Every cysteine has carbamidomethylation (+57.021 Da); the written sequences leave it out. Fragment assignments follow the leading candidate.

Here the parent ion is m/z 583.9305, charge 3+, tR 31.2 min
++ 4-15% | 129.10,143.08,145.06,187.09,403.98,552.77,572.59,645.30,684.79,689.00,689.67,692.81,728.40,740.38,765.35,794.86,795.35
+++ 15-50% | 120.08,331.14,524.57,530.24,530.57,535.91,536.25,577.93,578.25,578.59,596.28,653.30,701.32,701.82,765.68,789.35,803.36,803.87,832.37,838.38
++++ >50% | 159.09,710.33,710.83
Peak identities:
552.77: y9++
596.28: y10++
653.30: y11++
710.33: y12++
803.36: y13++
535.91: y13+++
145.06: b2
331.14: b3
129.10: y1-H2O
701.32: y12-H2O++
701.82: y12-NH3++
794.86: y13-NH3++
577.93: precursor-H2O+++
578.25: precursor-NH3+++
120.08: immonium F
159.09: immonium W
536.25: y13+++ iso1
578.59: precursor-NH3+++ iso1
710.83: y12++ iso1
803.87: y13++ iso1
Candidates, best first:
#1 SGWNNSSFDDDHKIK (90%)
Mods: none
Elemental formula: C75H108N22O27
Calculated mass: 1748.7754 Da
Precursor error: -3.3 ppm
Cleavages seen: 5 of 14
From protein: Plakophilin-4 (PKP4, Q99569)
Position in protein: 669-683
Stretches of unproven order: S1-G2, S7-K15

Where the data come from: The sample derives from Homo sapiens. Fragmented by HCD.